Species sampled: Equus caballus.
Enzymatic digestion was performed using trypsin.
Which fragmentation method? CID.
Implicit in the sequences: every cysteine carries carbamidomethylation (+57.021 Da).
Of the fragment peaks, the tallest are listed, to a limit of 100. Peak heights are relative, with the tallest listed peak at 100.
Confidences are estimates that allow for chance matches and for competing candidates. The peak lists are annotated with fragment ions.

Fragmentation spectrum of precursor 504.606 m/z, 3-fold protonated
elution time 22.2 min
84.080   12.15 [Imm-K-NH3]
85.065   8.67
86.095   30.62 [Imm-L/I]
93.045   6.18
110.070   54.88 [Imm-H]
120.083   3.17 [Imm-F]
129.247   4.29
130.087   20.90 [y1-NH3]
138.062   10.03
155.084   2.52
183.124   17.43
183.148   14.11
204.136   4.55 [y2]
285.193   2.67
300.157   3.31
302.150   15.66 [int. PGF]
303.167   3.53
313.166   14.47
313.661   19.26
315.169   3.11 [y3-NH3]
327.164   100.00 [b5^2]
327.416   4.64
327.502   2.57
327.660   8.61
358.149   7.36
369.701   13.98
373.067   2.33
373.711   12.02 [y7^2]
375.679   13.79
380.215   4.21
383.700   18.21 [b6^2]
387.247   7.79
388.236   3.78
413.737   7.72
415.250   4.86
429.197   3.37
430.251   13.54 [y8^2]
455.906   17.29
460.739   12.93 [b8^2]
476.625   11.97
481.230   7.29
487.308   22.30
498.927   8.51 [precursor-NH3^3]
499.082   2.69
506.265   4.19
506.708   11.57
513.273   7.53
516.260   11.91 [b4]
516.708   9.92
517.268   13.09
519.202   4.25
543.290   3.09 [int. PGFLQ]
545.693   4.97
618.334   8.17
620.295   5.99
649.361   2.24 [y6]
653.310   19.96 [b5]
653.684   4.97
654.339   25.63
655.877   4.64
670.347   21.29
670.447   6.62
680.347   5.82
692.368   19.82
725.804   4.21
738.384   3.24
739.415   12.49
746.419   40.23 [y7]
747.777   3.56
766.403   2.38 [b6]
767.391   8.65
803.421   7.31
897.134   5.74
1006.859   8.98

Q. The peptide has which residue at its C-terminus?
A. K, that is, lysine.

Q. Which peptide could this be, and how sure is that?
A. {"RDMLHLPGFLQGK": 0.95}

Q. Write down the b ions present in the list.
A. b4, b5, b6 and b8.

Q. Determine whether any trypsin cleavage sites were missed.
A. The missed-cleavage count is 1, with no cut after R1.

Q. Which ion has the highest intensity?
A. The ion observed at m/z 327.164 is b5^2. It represents the first 5 residues (RDMLH), charge 2+.

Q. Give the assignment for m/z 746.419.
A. m/z 746.419 is assigned as y7, that is, the last 7 residues (PGFLQGK), charge 1+.